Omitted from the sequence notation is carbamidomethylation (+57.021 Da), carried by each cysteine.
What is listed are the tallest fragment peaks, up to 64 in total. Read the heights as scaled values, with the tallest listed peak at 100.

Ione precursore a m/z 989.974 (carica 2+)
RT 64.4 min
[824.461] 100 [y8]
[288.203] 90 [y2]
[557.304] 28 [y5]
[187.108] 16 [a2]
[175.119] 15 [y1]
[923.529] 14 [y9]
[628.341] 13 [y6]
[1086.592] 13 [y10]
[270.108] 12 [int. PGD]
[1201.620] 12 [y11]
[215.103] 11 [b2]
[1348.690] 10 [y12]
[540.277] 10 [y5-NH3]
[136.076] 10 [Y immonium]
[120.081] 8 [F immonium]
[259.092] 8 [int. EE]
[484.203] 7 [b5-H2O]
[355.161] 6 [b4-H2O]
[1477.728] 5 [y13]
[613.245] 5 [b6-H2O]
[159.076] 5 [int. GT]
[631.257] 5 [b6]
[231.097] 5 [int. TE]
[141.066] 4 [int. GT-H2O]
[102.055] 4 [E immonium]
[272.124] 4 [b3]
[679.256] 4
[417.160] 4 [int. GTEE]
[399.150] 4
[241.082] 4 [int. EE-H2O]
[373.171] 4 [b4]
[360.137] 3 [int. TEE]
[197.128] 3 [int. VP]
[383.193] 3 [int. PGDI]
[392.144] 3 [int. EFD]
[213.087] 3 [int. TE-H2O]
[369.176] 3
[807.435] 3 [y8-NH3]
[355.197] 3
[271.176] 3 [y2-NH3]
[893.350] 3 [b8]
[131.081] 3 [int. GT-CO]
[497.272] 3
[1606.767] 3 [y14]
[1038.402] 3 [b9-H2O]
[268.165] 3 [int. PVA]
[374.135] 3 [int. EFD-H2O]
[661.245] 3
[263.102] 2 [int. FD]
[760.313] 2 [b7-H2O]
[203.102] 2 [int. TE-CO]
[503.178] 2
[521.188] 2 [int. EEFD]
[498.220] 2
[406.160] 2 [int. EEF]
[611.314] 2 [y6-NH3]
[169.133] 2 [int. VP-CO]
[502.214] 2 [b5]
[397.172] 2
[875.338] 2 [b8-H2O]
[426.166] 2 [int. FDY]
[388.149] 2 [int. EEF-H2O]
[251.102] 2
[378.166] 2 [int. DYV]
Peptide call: DVGTEEFDYVPVAPGDIR
Assignment confidence: 99%
Modified residues: none
Molecular formula: C88H131N21O31
Share of listed intensity explained: 95%
Cleavages seen: 13 of 17
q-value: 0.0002
Observed mass: 1977.933 Da
Residues the ladder does not order: D1-V2, P11-V12, P14-D16

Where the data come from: The sample was obtained from Synechococcus elongatus PCC 7942 = FACHB-805. Recorded for this sample: strain: PCC 7942; material: isolated thylakoid membranes; genotype: wild type; medium: BG11; treatment: growth light (40 µmol photons m-2 s-1); time: 14 days. The protease used was trypsin. Instrument = Q Exactive.